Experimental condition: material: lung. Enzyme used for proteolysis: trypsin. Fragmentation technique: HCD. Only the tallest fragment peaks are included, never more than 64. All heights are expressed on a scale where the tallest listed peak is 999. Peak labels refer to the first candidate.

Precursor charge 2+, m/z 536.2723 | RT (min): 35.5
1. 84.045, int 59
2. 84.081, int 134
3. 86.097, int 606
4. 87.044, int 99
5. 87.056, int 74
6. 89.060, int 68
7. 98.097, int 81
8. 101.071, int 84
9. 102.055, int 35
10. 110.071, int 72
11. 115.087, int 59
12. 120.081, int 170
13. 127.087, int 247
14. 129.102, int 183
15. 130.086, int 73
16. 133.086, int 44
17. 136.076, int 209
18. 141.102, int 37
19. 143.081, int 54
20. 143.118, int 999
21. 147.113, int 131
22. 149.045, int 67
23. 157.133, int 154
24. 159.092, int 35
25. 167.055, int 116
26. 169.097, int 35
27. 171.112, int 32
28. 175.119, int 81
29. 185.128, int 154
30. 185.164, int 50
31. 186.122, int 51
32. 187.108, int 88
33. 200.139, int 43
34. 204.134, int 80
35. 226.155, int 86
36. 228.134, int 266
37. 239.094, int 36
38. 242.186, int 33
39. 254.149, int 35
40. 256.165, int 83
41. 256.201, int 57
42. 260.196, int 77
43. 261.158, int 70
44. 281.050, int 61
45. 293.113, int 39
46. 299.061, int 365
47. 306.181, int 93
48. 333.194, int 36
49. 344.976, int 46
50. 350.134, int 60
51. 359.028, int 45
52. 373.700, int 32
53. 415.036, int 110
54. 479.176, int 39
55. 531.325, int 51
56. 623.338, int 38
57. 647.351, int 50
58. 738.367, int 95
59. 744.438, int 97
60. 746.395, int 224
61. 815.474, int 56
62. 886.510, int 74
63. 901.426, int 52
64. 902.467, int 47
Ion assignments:
* 84.045 = imm. E-H2O
* 84.081 = imm. K-NH3
* 86.097 = imm. L/I
* 102.055 = imm. E
* 129.102 = y1-H2O
* 130.086 = y1-NH3
* 136.076 = imm. Y
* 143.118 = a1
* 147.113 = y1
* 171.112 = b1
* 242.186 = y2-H2O
* 260.196 = y2
* 306.181 = a2
* 350.134 = int. YDA
* 479.176 = int. DAYE
* 623.338 = y5
* 738.367 = y6
* 901.426 = y7
Call: (+57.02)-LYDAYELK
Certainty: 0.75
Other contenders: nothing close